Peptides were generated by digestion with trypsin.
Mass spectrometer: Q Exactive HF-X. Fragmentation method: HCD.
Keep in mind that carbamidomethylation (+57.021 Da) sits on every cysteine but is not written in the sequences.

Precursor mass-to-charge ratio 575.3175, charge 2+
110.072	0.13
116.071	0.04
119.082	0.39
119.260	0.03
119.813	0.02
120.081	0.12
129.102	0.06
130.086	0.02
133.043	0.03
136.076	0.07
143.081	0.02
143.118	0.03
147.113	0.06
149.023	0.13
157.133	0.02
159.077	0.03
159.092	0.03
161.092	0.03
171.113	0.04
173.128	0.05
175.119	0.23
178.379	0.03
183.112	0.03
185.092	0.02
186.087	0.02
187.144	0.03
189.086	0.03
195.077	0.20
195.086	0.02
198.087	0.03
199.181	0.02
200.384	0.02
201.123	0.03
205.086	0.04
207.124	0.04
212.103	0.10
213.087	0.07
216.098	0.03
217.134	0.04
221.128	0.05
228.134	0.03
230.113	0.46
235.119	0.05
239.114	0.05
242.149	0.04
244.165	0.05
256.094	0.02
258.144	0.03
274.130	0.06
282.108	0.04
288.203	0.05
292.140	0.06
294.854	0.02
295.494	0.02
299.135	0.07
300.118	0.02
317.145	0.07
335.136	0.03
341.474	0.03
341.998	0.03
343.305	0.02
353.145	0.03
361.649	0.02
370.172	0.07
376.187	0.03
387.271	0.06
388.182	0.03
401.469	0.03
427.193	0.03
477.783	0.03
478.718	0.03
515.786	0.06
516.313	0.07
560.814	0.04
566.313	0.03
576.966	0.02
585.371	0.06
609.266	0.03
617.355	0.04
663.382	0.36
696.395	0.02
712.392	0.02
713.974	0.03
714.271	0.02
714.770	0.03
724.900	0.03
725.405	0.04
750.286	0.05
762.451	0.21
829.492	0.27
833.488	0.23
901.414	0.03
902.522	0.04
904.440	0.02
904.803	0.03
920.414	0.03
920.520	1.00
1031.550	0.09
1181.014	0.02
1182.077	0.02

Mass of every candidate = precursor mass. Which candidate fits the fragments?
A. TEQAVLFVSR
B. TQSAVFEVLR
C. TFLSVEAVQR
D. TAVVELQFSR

Pick B, TQSAVFEVLR.

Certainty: confident
Peak annotations:
| m/z | ion |
|---|---|
| 175.119 | y1 |
| 288.203 | y2 |
| 387.271 | y3 |
| 516.313 | y4 |
| 663.382 | y5 |
| 762.451 | y6 |
| 833.488 | y7 |
| 920.520 | y8 |
| 230.113 | b2 |
| 317.145 | b3 |
| 388.182 | b4 |
| 1031.550 | y9-NH3 |
| 515.786 | y9-H2O^2 |
| 212.103 | b2-H2O |
| 213.087 | b2-NH3 |
| 299.135 | b3-H2O |
| 300.118 | b3-NH3 |
| 370.172 | b4-H2O |
| 566.313 | p-H2O^2 |
| 143.118 | int(AV-CO) |
| 159.077 | int(SA) |
| 171.113 | int(AV) |
| 198.087 | int(QS-H2O) |
| 216.098 | int(QS) |
| 258.144 | int(SAV) |
| 376.187 | int(VFE) |
| 120.081 | imm. F |